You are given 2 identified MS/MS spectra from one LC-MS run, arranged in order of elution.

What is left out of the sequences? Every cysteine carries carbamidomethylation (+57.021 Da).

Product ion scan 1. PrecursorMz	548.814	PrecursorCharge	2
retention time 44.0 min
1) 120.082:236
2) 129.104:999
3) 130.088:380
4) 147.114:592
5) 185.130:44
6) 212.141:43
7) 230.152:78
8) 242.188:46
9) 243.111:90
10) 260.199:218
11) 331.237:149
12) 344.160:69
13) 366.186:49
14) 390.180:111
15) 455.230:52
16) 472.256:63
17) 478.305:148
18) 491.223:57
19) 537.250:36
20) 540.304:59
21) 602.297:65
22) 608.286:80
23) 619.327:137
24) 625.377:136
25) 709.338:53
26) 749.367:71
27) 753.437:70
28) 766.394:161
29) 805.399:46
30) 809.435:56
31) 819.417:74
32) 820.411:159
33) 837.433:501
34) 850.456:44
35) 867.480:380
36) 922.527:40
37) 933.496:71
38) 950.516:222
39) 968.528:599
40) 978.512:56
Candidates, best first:
* KTNQFFAIK 99%
Molecular formula: C52H81N13O13
Calculated mass: 1095.6077 Da
From protein: Protein kinase C theta type (PRKCQ, Q04759)
Organism: Homo sapiens
Interpreted peaks: imm(F) = 120.082, y1-H2O = 129.104, y1-NH3 = 130.088, y1 = 147.114, internal AI = 185.130, b2-H2O = 212.141, b2 = 230.152, y2-H2O = 242.188, internal NQ = 243.111, y2 = 260.199, y3 = 331.237, internal TNQ = 344.160, internal FFA = 366.186, internal NQF = 390.180, b4-NH3 = 455.230, b4 = 472.256, y4 = 478.305, internal NQFF = 537.250, prec-NH3 2+ = 540.304, b5-NH3 = 602.297, b5 = 619.327, y5 = 625.377, b6-NH3 = 749.367, y6 = 753.437, b6 = 766.394, a7 = 809.435, b7-H2O = 819.417, b7-NH3 = 820.411, b7 = 837.433, y7-NH3 = 850.456, y7 = 867.480, a8 = 922.527, b8-NH3 = 933.496, b8 = 950.516, y8 = 968.528

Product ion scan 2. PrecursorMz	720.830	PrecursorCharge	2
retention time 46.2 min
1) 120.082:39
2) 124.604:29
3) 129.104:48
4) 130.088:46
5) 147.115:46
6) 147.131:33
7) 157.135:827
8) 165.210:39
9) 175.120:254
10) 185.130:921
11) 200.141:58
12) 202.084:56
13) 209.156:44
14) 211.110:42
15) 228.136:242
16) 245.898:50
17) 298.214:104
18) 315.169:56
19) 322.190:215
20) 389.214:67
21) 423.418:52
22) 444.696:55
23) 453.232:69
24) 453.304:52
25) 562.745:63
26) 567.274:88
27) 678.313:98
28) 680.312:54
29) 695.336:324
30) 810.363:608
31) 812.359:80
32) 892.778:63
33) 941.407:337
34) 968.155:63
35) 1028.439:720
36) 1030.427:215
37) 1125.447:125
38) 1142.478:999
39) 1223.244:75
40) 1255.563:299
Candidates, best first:
* ALINSMDQNMFR at M+1 90%
Molecular formula: C60H98N18O19S2
Calculated mass: 1438.6697 Da
From protein: Protein kinase C theta type (PRKCQ, Q04759)
Organism: Homo sapiens
Interpreted peaks: imm(F) = 120.082, a2 = 157.135, y1 = 175.120, b2 = 185.130, internal IN-CO = 200.141, internal NS = 202.084, internal IN = 228.136, b3 = 298.214, internal INS = 315.169, y2 = 322.190, y3 = 453.232, y9-H2O 2+ = 562.745, y4 = 567.274, y5-NH3 = 678.313, y5 = 695.336, y6 = 810.363, y7 = 941.407, y8 = 1028.439, y9-NH3 = 1125.447, y9 = 1142.478, y10 = 1255.563

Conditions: Taxon: Homo sapiens. The protease here was trypsin. The fragments were produced by HCD.